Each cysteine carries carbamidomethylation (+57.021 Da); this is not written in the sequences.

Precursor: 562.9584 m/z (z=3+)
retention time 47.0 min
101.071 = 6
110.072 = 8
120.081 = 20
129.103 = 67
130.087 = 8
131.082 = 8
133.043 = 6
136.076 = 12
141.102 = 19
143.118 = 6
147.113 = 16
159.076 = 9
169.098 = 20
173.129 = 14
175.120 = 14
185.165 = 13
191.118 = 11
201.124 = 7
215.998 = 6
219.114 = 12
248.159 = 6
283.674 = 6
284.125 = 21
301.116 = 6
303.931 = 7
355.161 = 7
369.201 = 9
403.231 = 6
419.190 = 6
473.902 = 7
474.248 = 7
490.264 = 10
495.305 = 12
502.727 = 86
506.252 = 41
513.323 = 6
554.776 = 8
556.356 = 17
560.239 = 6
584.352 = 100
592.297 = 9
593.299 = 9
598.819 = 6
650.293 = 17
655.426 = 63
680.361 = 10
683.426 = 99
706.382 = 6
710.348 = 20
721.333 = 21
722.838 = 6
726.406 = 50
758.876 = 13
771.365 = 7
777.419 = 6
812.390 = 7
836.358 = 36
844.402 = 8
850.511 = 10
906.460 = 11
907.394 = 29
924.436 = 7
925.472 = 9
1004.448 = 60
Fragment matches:
m/z 147.113: y1
m/z 403.231: y4
m/z 490.264: y5
m/z 650.293: y6
m/z 721.333: y7
m/z 836.358: y8
m/z 907.394: y9
m/z 1004.448: y10
m/z 502.727: y10(2+)
m/z 584.352: b6
m/z 683.426: b7
m/z 129.103: y1-H2O
m/z 130.087: y1-NH3
m/z 495.305: b5-H2O
m/z 248.159: b5-H2O(2+)
m/z 283.674: b6-H2O(2+)
m/z 556.356: a6
m/z 655.426: a7
m/z 131.082: int. SA-CO
m/z 141.102: int. PA-CO
m/z 159.076: int. SA
m/z 169.098: int. PA
m/z 173.129: int. LS-CO
m/z 201.124: int. LS
m/z 284.125: int. PAD
m/z 355.161: int. PADA
m/z 101.071: Imm-Q
m/z 133.043: Imm-C(cam)
Sequence: RVGLSAVPADACSGAQK
Reliability: 0.99
Not ruled out: nothing close
PTMs: only the fixed ones; Formula: C69H119N23O24S; Calculated monoisotopic mass: 1685.8519 Da; Share of listed intensity explained: 66%; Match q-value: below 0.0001

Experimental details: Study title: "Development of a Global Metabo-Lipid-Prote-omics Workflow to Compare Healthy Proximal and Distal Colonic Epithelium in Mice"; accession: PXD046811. Material from Mus musculus was analysed. Recorded for this sample: genotype: wild type; health: healthy. Protease used: trypsin. Acquisition details: instrument Q Exactive HF-X, fragmentation HCD.